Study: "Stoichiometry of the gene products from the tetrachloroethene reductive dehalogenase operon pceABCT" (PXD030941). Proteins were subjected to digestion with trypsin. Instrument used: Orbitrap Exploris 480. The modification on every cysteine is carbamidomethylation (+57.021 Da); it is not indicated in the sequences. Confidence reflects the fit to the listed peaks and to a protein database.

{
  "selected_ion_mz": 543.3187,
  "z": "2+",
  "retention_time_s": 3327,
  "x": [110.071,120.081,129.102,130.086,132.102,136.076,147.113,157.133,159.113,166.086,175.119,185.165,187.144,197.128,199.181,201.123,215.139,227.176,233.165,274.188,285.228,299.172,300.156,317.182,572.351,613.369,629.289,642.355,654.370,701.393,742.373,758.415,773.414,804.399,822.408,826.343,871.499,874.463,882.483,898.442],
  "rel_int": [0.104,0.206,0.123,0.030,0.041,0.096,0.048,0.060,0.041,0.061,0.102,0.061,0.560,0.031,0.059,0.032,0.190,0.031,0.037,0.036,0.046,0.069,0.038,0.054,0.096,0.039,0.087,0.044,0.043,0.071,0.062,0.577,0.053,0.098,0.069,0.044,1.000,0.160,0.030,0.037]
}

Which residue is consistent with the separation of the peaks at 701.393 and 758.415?
The spacing comes out at 57.022. That corresponds to glycine (G), residue mass 57.021.

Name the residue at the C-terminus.
Arginine [R].

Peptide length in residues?
10 amino acid residues.

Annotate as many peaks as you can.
{"175.119": "y1", "187.144": "a2", "197.128": "b2-H2O", "199.181": "int IL-CO", "215.139": "b2", "227.176": "int IL", "274.188": "y2", "299.172": "int NAI", "300.156": "int LGE", "572.351": "y5", "701.393": "y6", "758.415": "y7", "871.499": "y8"}

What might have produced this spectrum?
1. TILGENAIVR [99%]

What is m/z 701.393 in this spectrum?
You are looking at y6 at m/z 701.393, which corresponds to the last 6 residues (ENAIVR), charge 1+.

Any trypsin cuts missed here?
There are none.

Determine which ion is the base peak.
The signal at m/z 871.499 is annotated y8: the last 8 residues (LGENAIVR), charge 1+.

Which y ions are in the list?
y1, y2, y5, y6, y7 and y8.